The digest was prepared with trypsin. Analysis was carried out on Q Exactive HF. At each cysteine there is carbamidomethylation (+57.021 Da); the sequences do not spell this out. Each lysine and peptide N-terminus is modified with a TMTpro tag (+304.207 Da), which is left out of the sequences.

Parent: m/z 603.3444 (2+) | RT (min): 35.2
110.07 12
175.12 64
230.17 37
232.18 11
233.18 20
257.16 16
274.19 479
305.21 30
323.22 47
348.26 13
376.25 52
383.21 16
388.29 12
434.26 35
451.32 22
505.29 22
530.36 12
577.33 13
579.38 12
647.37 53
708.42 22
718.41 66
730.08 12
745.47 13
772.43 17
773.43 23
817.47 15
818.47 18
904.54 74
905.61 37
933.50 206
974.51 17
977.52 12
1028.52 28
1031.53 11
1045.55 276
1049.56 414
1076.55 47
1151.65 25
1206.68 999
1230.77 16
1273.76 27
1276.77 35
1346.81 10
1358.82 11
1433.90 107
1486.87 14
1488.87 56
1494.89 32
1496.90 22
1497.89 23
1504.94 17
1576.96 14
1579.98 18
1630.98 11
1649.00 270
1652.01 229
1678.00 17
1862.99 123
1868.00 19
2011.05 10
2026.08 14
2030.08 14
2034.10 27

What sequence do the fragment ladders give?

The precursor at m/z 603.3444, charge 2+, has a neutral mass of 1204.674 Da.

Reading from the C-terminal end, the y series starts at water plus a proton (19.018):
y1 175.12: +156.10 = R
y2 274.19: +99.07 = V
y 772.43: +498.24 = an unread stretch
From the last y ion up to MH+: 433.25 = E with the terminal +304.21

With a proton (1.007) as the starting point, the b ladder from the N-terminus reads:
b1 434.26: +433.25 = E with the terminal +304.21
b2 505.29: +71.03 = A
b4 647.37: +142.08 = maybe A + A
b5 718.41: +71.04 = A
b6 817.47: +99.06 = V
MH+ less water exceeds the last b ion by 370.20, corresponding to an unread stretch

Between the cleavages of b 817.47 and y 274.19, by the precursor mass: 115.03 = D

Reading, N- to C-terminus: EA[gap 142.08]AVDVR (unresolved stretches are given as masses).

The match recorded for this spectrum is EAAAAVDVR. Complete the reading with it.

Gap 142.08 -> AA (142.074)
The peptide's calculated mass is 1204.674 Da.

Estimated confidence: 99%
Ions assigned:
- y1, 175.12
- y2-NH3, 257.16
- y2, 274.19
- tag ion, 305.21
- b1, 434.26
- b2, 505.29
- b4, 647.37
- b5, 718.41
- y8, 772.43
- b6, 817.47